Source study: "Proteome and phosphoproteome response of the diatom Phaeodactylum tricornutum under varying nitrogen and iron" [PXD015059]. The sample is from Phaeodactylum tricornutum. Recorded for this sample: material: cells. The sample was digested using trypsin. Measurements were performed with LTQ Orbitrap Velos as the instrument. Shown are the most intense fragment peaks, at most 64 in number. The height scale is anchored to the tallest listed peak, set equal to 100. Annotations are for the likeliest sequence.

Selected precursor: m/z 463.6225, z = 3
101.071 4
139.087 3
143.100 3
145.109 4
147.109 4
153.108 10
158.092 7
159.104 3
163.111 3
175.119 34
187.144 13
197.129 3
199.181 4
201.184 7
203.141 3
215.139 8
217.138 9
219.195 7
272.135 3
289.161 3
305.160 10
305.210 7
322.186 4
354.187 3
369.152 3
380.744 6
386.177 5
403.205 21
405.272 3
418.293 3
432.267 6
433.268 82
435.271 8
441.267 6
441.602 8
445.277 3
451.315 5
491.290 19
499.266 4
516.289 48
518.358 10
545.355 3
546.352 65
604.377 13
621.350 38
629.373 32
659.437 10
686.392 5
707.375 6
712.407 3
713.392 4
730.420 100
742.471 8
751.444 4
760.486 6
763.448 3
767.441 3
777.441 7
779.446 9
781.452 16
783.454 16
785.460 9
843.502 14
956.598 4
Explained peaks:
m/z 175.119: y1+ +R
m/z 289.161: y2+ +N
m/z 403.205: y3+ +N
m/z 516.289: y4+ +L
m/z 629.373: y5+ +L
m/z 730.420: y6+ +T
m/z 843.502: y7+ +I
m/z 956.598: y8+ +L
m/z 433.268: b1+ +(itraq8)-Q
m/z 546.352: b2+ +L
m/z 659.437: b3+ +I
m/z 760.486: b4+ +T
m/z 158.092: y1-NH3+
m/z 272.135: y2-NH3+
m/z 386.177: y3-NH3+
m/z 499.266: y4-NH3+
m/z 712.407: y6-H2O+
m/z 713.392: y6-NH3+
m/z 742.471: b4-H2O+
m/z 405.272: a1+
m/z 518.358: a2+
m/z 187.144: int IT-CO
m/z 197.129: int IT-H2O
m/z 215.139: int IT
m/z 101.071: Q immonium
m/z 305.210: cleaved tag
Call: (itraq8)-QLITLLNNR (confidence 99%)
Elemental formula: C54[13C]7H109N18[15N]O17
Matched intensity: 65%
Bonds covered: 8 of 8
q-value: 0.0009
From protein: Ancillary SecYEG translocon subunit/Cell division coordinator CpoB TPR domain-containing protein (PTTT1_LOCUS40131, A0A8J9SBI4)
Position in protein: 34-42
Species: Phaeodactylum tricornutum
Neutral mass: 1387.846 Da
Residues the ladder does not order: none